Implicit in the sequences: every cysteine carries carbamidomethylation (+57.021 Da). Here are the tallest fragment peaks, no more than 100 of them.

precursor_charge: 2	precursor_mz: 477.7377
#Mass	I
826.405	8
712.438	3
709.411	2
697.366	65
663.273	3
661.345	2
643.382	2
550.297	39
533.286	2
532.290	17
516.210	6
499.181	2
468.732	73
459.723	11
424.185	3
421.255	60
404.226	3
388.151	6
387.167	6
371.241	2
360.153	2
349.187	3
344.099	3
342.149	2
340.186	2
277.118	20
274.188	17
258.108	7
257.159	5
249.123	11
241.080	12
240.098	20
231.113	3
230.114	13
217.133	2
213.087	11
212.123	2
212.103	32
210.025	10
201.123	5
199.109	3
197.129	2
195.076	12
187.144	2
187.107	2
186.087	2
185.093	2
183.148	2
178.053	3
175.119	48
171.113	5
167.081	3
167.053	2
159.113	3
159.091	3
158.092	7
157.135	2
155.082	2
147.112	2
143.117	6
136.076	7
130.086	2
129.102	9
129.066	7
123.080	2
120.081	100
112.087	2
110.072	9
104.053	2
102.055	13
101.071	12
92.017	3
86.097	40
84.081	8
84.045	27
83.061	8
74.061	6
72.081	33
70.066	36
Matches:
- QEFEFVR, 0.99
Formula: C44H63N11O13
Monoisotopic mass: 953.4607 Da
Precursor error: +0.2 ppm
Intensity explained: 68%
Annotation:
  175.119 y1 +R
  274.188 y2 +V
  421.255 y3 +F
  550.297 y4 +E
  697.366 y5 +F
  349.187 y5^2
  826.405 y6 +E
  258.108 b2 +QE
  158.092 y1-NH3
  257.159 y2-NH3
  404.226 y3-NH3
  532.290 y4-H2O
  240.098 b2-H2O
  241.080 b2-NH3
  387.167 b3-H2O
  388.151 b3-NH3
  516.210 b4-H2O
  663.273 b5-H2O
  101.071 a1
  230.114 a2
  468.732 precursor-H2O^2
  249.123 internal-EF-CO
  277.118 internal-EF
  424.185 internal-FEF
  72.081 Imm-V
  84.045 Imm-E-H2O
  102.055 Imm-E
  112.087 Imm-R-NH3
  120.081 Imm-F

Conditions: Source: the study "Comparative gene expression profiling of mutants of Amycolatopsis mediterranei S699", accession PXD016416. The biological material was derived from Amycolatopsis mediterranei S699. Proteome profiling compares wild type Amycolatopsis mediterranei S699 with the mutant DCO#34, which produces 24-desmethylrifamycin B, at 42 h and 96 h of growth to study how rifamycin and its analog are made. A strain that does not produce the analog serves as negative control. Recorded for this sample: material: cells. Peptides were produced with trypsin as the protease. The measurements were made on Q Exactive.